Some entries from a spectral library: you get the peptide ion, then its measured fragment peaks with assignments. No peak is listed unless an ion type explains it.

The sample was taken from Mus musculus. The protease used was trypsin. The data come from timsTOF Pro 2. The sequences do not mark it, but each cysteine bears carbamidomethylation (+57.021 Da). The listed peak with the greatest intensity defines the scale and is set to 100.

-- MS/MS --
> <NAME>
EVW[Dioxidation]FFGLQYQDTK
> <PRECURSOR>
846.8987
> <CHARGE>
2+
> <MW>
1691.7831
M/Z | RA | ion
:-: | :-: | :-:
248.156 | 9 | y2
345.175 | 12 | y3-H2O
363.186 | 21 | y3
429.174 | 82 | b3-H2O
447.182 | 43 | b3
491.244 | 19 | y4
513.211 | 13 | int(W[Dioxidation]FF)
576.241 | 14 | b4-H2O
594.248 | 12 | b4
654.308 | 62 | y5
723.319 | 9 | b5-H2O
780.331 | 14 | b6-H2O
782.365 | 51 | y6
895.452 | 30 | y7
952.473 | 100 | y8
1099.542 | 77 | y9
1246.603 | 29 | y10
1464.684 | 17 | y11
Reliability: high, 90%